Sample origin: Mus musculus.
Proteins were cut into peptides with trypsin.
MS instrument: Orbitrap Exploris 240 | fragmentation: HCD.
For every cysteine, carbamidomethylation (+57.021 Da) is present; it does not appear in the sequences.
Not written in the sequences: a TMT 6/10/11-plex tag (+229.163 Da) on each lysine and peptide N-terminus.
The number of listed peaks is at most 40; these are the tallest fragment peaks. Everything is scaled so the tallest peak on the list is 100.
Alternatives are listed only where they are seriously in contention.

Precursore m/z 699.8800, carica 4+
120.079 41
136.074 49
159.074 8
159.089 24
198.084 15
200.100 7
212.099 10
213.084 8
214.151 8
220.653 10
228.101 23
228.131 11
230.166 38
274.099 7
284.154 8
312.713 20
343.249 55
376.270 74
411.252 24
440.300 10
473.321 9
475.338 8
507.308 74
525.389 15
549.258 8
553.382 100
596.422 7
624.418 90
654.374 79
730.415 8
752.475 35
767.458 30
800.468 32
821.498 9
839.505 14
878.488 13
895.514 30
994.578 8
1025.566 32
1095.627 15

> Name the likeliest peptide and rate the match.
LPLAQSADYGTNLQTVQLFMK [almost certain]

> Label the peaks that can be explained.
376.27: y1, 507.31: y2, 654.37: y3, 767.46: y4, 895.51: y5, 994.58: y6, 1095.63: y7, 343.25: b1, 440.30: b2, 553.38: b3, 624.42: b4, 752.48: b5, 839.51: b6, 1025.57: b8, 878.49: y5-NH3, 821.50: b6-H2O, 525.39: a3, 596.42: a4, 159.07: internal SA, 200.10: internal AQ, 228.13: internal NL, 274.10: internal SAD, 120.08: imm(F), 136.07: imm(Y), 230.17: tag ion

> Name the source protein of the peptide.
Spectrin beta chain, erythrocytic (Sptb, P15508), residues 1490 to 1510.